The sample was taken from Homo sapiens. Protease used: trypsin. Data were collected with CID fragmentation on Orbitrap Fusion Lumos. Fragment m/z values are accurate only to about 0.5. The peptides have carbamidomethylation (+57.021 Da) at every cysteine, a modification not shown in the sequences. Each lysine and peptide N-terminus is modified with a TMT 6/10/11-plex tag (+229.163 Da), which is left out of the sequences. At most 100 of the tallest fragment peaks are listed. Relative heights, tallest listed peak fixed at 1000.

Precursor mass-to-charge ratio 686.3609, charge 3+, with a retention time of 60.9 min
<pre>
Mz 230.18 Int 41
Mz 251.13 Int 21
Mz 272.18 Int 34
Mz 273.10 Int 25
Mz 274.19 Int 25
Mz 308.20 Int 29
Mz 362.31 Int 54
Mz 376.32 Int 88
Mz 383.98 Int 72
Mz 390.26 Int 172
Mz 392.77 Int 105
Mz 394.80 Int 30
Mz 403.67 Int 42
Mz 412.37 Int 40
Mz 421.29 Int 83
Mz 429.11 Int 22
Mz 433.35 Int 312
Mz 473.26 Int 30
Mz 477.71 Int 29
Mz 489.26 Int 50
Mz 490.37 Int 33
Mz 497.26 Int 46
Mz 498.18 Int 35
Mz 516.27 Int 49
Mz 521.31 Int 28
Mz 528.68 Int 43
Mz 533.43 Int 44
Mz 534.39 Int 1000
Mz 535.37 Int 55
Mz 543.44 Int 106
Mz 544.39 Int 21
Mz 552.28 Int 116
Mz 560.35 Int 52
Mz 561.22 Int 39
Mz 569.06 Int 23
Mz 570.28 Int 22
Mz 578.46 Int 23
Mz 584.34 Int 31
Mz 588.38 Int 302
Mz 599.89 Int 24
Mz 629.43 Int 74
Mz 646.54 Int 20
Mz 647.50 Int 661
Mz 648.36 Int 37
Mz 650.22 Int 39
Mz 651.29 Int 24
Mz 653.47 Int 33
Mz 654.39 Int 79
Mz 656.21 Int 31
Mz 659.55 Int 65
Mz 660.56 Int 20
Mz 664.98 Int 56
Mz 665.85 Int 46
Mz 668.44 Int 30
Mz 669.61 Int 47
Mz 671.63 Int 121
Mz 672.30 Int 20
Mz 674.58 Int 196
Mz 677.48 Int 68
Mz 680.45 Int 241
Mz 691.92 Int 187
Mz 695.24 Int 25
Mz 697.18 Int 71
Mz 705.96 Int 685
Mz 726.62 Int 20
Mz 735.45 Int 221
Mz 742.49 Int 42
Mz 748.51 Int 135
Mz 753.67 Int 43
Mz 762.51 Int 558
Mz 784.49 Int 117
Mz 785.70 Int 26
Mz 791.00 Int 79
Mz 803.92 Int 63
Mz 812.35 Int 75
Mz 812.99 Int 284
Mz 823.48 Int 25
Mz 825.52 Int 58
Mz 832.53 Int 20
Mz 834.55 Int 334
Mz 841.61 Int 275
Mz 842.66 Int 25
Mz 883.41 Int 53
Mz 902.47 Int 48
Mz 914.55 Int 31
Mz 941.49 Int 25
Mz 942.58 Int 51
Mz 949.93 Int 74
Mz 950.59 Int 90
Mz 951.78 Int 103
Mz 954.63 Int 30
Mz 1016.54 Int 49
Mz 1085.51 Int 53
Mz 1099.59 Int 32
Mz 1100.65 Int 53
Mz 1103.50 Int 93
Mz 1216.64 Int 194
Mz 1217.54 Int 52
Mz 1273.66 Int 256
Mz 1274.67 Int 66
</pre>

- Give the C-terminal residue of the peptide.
  That is lysine (K).

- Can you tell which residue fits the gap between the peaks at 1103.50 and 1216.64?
  The gap is 113.14, which matches leucine or isoleucine (L/I), residue mass 113.08.

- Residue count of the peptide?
  It contains 15 residues.

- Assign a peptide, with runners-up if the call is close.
  1. CPTPGCNSLGHLTGK [99%]

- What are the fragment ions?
  376.32 y1 | 433.35 y2 | 534.39 y3 | 647.50 y4 | 784.49 y5 | 392.77 y5(2+) | 841.61 y6 | 421.29 y6(2+) | 954.63 y7 | 578.46 y9(2+) | 735.45 y12(2+) | 834.55 y14(2+) | 390.26 b1 | 588.38 b3 | 742.49 b5 | 902.47 b6 | 1016.54 b7 | 1103.50 b8 | 552.28 b8(2+) | 1216.64 b9 | 1273.66 b10 | 705.96 b11(2+) | 762.51 b12(2+) | 812.99 b13(2+) | 629.43 y4-H2O | 1085.51 b8-H2O | 543.44 b8-H2O(2+) | 362.31 a1 | 560.35 a3 | 680.45 precursor-H2O(3+) | 535.37 y3 iso1 | 648.36 y4 iso1 | 842.66 y6 iso1 | 1217.54 b9 iso1 | 1274.67 b10 iso1